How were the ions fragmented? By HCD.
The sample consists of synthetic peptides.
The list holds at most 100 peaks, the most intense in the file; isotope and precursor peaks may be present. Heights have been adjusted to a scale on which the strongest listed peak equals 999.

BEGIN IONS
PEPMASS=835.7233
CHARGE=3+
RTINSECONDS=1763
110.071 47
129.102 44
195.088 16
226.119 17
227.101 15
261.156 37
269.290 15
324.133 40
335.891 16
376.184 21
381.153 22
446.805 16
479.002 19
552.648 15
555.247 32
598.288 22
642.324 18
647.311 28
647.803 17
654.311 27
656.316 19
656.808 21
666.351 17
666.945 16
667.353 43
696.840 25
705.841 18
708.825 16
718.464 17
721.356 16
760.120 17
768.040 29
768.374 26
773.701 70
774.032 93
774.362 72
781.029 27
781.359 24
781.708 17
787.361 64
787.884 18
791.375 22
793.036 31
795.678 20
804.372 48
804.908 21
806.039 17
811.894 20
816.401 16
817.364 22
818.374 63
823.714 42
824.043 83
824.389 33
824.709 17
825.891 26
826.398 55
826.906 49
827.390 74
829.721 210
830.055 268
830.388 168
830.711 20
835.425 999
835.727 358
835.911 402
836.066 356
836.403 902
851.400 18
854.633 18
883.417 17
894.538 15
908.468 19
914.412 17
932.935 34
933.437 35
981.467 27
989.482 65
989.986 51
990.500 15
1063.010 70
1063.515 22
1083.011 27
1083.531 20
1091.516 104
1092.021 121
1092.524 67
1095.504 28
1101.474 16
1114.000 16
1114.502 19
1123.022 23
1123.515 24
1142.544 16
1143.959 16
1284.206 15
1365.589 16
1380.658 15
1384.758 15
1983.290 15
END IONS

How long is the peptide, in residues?
Peptide length = 22 residues.

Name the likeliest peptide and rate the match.
1. EGHGFLVDRDGQVYQGSFHDNK (confidence 0.99)

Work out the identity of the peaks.
- H immonium, 110.071
- y1-H2O, 129.102
- GH internal, 195.088
- y2, 261.156
- b3, 324.133
- y3, 376.184
- b4, 381.153
- b10-NH3++, 555.247
- b12-H2O++, 647.311
- b12-NH3++, 647.803
- b12++, 656.316
- b13-H2O++, 696.840
- b13++, 705.841
- y20+++, 773.701
- y20+++ 13C, 774.032
- y20+++ 13C2, 774.362
- b14++, 787.361
- y7, 804.372
- y14-NH3++, 817.364
- y14++, 825.891
- precursor-H2O+++, 829.721
- precursor-H2O+++ 13C, 830.055
- precursor-H2O+++ 13C2, 830.388
- precursor+++, 835.727
- precursor+++ 13C, 836.066
- precursor+++ 13C2, 836.403
- b15++, 851.400
- y15++, 883.417
- y8-H2O, 914.412
- y16++, 932.935
- y16++ 13C, 933.437
- y17++, 989.482
- y17++ 13C, 989.986
- y18++, 1063.010
- y18++ 13C, 1063.515
- y19-NH3++, 1083.011
- y19++, 1091.516
- y19++ 13C, 1092.021
- y19++ 13C2, 1092.524
- y9, 1095.504
- b20-H2O++, 1114.000
- b20-H2O++ 13C, 1114.502
- b20++, 1123.022
- b20++ 13C, 1123.515